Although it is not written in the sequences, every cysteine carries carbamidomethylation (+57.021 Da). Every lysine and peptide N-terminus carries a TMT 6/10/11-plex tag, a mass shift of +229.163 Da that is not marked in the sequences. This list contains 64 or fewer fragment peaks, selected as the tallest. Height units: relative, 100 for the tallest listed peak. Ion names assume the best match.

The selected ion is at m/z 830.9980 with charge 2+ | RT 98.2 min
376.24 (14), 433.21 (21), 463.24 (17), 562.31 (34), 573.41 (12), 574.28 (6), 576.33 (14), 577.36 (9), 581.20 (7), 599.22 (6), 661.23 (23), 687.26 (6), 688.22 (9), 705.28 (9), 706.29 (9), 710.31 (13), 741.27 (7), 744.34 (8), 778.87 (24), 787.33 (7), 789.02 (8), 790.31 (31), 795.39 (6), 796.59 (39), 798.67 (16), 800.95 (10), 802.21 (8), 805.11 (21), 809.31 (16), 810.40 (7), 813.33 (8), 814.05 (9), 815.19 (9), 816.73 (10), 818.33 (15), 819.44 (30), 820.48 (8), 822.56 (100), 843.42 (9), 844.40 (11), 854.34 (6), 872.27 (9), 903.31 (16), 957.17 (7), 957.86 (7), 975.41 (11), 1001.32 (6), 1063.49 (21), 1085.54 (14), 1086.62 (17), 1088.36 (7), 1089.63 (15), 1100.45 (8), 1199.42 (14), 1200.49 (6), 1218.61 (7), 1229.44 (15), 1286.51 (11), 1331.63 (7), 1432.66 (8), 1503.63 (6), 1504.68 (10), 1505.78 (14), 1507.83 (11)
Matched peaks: y1 +K = 376.24; y2 +S = 463.24; y3 +L = 576.33; y4 +E = 705.28; y5 +L = 818.33; b3 +TLE = 573.41; b4 +N = 687.26; b5 +G = 744.34; b6 +V = 843.42; b8 +LE = 1085.54; b3 isotope = 574.28
Match: TLENGVLELSK (99%)
Chemical formula: C68[13C]8H131N15[15N]2O23
Monoisotopic mass: 1659.9813 Da
Intensity explained: 14%
Bond coverage: 8 of 10
Protein's organism: Mus musculus
Observed mass: 1659.981 Da
Order not shown by the fragments: T1-E3

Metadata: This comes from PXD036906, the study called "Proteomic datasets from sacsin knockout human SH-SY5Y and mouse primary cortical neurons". Sample species: Mus musculus. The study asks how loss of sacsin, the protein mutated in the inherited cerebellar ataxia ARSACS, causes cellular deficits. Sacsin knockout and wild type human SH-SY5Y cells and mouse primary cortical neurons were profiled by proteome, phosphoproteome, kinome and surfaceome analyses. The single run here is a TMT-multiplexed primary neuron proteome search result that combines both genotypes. The protein sample was treated with trypsin for digestion. Which fragmentation method? CID. Fragment m/z values are accurate only to about 0.5.